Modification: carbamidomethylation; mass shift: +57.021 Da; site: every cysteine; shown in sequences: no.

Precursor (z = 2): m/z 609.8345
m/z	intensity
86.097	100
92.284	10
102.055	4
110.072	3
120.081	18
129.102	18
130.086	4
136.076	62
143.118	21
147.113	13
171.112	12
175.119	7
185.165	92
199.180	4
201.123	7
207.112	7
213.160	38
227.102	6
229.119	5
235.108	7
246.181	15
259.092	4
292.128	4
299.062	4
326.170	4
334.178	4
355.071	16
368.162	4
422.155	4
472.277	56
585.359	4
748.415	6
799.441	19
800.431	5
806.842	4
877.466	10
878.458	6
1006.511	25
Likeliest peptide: LVEEYLPEVK (0.99)
Elemental formula: C57H91N11O18 | Theoretical neutral mass: 1217.6544 Da | Measured neutral mass: 1217.654 Da | Order not shown by the fragments: L1-V2, E4-Y5, P7-E8
Annotation:
86.097	immonium L/I
102.055	immonium E
129.102	y1-H2O
130.086	y1-NH3
136.076	immonium Y
147.113	y1
185.165	a2
201.123	int(VE-CO)
213.160	b2
227.102	int(PE)
229.119	int(VE)
246.181	y2
259.092	int(EE)
326.170	int(PEV)
422.155	int(EEY)
472.277	y4
585.359	y5
877.466	y7
1006.511	y8

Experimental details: The digestion used trypsin. Instrument used: Q Exactive.